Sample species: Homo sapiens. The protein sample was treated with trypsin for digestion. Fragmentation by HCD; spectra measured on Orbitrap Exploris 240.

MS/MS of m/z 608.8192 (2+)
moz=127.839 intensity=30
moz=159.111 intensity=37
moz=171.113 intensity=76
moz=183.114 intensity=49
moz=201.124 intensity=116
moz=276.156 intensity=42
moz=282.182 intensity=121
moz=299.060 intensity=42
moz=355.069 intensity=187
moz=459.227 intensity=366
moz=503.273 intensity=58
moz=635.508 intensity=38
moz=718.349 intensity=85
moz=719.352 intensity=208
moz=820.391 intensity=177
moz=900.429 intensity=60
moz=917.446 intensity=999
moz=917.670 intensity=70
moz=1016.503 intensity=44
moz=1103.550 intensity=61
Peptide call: LSVPTSEWQR(me) [75%] / LSVPTSE(me)WQR [15%]
These differ only in where the modification sits.
Ions assigned for the first candidate: 183.114 is b2-H2O, 201.124 is b2, 282.182 is b3-H2O, 459.227 is y7++, 503.273 is y3, 719.352 is y5, 820.391 is y6, 900.429 is b8, 917.446 is y7, 1016.503 is y8, 1103.550 is y9